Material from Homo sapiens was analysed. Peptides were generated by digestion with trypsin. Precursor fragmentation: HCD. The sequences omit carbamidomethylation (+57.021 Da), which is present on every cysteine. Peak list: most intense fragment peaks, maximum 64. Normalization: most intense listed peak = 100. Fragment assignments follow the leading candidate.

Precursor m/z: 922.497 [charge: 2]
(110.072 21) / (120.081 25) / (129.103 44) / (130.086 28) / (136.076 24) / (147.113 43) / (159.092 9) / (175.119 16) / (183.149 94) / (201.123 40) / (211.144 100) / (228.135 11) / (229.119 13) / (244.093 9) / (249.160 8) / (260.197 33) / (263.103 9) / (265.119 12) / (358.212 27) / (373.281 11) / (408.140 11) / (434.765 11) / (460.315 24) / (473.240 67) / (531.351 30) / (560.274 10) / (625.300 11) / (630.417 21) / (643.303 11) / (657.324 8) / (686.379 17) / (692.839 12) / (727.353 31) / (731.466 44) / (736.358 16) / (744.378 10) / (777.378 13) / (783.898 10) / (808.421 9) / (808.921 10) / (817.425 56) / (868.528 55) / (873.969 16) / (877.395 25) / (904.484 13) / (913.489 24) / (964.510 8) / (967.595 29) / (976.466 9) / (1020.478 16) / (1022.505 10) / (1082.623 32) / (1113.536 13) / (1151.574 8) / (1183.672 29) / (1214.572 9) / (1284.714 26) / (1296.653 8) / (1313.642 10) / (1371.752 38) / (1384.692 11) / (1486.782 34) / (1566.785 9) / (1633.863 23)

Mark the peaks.
mz,ion
147.113,y(1)
260.197,y(2)
373.281,y(3)
460.315,y(4)
531.351,y(5)
630.417,y(6)
731.466,y(7)
868.528,y(8)
434.765,y(8)++
967.595,y(9)
1082.623,y(10)
1183.672,y(11)
1284.714,y(12)
1371.752,y(13)
686.379,y(13)++
1486.782,y(14)
1633.863,y(15)
817.425,y(15)++
873.969,y(16)++
211.144,b(2)
358.212,b(3)
473.240,b(4)
560.274,b(5)
877.395,b(8)
976.466,b(9)
1214.572,b(11)
1313.642,b(12)
657.324,b(12)++
1384.692,b(13)
692.839,b(13)++
736.358,b(14)++
129.103,y(1)-H2O
130.086,y(1)-NH3
808.421,y(15)-H2O++
808.921,y(15)-NH3++
643.303,b(6)-H2O
727.353,b(14)-H2O++
1566.785,b(15)-H2O
783.898,b(15)-H2O++
183.149,a(2)
913.489,parent-H2O++
201.123,internal TV
263.103,internal FD
110.072,immonium H
120.081,immonium F

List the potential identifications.
PLFDSTTDVHTVASLLK (almost certain, 99%)

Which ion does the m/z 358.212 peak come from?
The ion b(3) gives the peak at m/z 358.212; it corresponds to the first 3 residues (PLF), charge 1+.

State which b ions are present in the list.
b2, b3, b4, b5, b8, b9, b11, b12, b13 and b14.

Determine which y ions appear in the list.
y1, y2, y3, y4, y5, y6, y7, y8, y9, y10, y11, y12, y13, y14, y15 and y16.